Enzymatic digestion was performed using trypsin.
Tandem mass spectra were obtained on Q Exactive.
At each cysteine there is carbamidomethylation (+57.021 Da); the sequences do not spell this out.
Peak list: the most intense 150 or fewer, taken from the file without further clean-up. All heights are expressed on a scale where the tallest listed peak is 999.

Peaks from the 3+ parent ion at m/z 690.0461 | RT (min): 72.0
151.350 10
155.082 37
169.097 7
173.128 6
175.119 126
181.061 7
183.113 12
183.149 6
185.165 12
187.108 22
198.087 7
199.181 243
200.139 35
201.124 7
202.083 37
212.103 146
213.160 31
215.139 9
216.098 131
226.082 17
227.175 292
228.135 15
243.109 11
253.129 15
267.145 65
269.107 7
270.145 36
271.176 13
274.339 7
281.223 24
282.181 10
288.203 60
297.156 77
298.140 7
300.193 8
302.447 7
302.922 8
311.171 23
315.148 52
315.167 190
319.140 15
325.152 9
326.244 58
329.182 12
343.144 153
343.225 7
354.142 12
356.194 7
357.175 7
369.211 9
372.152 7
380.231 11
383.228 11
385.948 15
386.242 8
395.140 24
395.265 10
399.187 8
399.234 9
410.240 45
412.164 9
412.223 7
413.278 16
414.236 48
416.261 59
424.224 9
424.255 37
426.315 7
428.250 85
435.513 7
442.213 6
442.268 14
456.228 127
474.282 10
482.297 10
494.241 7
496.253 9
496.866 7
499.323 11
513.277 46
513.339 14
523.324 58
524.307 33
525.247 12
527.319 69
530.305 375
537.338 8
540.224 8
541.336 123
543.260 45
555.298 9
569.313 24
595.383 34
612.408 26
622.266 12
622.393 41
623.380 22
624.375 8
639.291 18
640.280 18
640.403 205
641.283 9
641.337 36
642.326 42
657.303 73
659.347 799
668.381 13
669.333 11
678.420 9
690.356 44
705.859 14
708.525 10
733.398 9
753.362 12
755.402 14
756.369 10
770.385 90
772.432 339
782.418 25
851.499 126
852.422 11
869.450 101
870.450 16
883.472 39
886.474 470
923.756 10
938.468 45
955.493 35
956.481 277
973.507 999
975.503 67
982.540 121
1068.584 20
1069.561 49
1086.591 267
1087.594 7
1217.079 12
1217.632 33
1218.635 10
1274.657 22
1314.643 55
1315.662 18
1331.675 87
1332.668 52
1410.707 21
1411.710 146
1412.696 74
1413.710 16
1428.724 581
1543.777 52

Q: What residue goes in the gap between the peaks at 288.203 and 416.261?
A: Observed 128.058, residue mass 128.059, matched to glutamine (Q).

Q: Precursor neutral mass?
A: Result 2067.116 Da; calc: (m/z − 1.00728) × 3.

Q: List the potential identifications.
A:
#1 ILVSQVPGGMLSNLENQLR, very high

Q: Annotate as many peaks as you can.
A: {"155.082": "int. PG", "169.097": "int. VS-H2O", "173.128": "int. LS-CO", "175.119": "y1", "183.113": "int. LS-H2O", "185.165": "int. LV-CO", "187.108": "int. VS", "198.087": "int. SQ-H2O", "199.181": "a2", "200.139": "int. QV-CO", "201.124": "int. LS", "202.083": "int. SN", "212.103": "int. PGG", "213.160": "int. LV", "216.098": "int. SQ", "227.175": "b2", "228.135": "int. QV", "243.109": "int. NQ", "271.176": "y2-NH3", "282.181": "int. LVS-H2O", "288.203": "y2", "297.156": "int. VSQ-H2O", "300.193": "int. LVS", "311.171": "int. VPGG", "315.167": "int. VSQ", "326.244": "b3", "343.144": "int. PGGM", "354.142": "int. ENQ-H2O", "356.194": "int. NQL", "357.175": "int. NLE", "372.152": "int. ENQ", "395.265": "b4-H2O", "399.234": "y3-NH3", "413.278": "b4", "414.236": "int. VSQV", "416.261": "y3", "428.250": "int. LVSQ", "456.228": "int. PGGML", "513.277": "y4-NH3", "513.339": "a5", "523.324": "b5-H2O", "524.307": "b5-NH3", "530.305": "y4", "541.336": "b5", "543.260": "int. PGGMLS", "612.408": "a6", "622.393": "b6-H2O", "623.380": "b6-NH3", "640.403": "b6", "641.337": "y5-H2O", "642.326": "y5-NH3", "659.347": "y5", "705.859": "y13-H2O^2+", "755.402": "y6-NH3", "772.432": "y6", "851.499": "b9", "869.450": "y7-NH3", "870.450": "y7-NH3 isotope", "886.474": "y7", "955.493": "y8-H2O", "956.481": "y8-NH3", "973.507": "y8", "982.540": "b10", "1068.584": "y9-H2O", "1069.561": "y9-NH3", "1086.591": "y9", "1087.594": "y9 isotope", "1217.632": "y10", "1218.635": "y10 isotope", "1274.657": "y11", "1314.643": "y12-NH3", "1331.675": "y12", "1332.668": "y12 isotope", "1410.707": "y13-H2O", "1411.710": "y13-NH3", "1428.724": "y13"}

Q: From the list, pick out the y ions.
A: y1, y2, y3, y4, y5, y6, y7, y8, y9, y10, y11, y12 and y13.